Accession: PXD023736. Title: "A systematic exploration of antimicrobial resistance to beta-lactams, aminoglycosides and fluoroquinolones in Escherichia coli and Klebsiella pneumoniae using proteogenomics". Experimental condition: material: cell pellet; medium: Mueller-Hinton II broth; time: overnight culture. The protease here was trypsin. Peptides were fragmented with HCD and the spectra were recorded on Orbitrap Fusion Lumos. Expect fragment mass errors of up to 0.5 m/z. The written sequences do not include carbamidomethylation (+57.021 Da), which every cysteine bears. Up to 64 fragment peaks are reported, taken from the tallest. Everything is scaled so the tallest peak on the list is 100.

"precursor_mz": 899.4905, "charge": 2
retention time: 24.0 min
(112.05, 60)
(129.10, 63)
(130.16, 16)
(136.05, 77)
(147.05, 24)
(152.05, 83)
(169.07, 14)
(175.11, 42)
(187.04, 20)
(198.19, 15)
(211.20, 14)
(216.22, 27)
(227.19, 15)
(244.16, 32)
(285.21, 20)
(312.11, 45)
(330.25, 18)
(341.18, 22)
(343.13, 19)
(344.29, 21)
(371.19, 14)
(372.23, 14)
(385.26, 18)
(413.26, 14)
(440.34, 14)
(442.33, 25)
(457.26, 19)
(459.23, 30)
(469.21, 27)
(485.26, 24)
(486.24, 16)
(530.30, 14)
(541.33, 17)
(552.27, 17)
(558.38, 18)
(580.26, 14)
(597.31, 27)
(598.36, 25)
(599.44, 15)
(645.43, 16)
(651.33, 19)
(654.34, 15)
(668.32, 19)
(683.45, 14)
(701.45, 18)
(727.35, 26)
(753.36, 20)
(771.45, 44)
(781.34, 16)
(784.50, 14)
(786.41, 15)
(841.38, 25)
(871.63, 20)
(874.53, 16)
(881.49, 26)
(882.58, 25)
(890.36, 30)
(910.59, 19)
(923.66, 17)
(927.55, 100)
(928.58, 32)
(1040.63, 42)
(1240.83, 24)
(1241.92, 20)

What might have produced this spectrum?
SKQDVSLLPENQQALK
Match probability: 99%
Not ruled out: none

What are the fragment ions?
y1-H2O (129.10), y1 (147.05), b2-H2O (198.19), b2 (216.22), b3 (344.29), y4-NH3 or b4-NH3 (442.33), b4 (459.23), a5 (530.30), b5-NH3 (541.33), b5 (558.38), b6 (645.43), y6-H2O (683.45), y6 (701.45), b8 (871.63), y8 (927.55), y8 isotope (928.58), y9 (1040.63), y11 (1240.83), y11 isotope (1241.92)

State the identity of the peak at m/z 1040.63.
The ion y9 accounts for m/z 1040.63: the last 9 residues (LPENQQALK), charge 1+.

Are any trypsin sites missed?
The count is 1, after K2.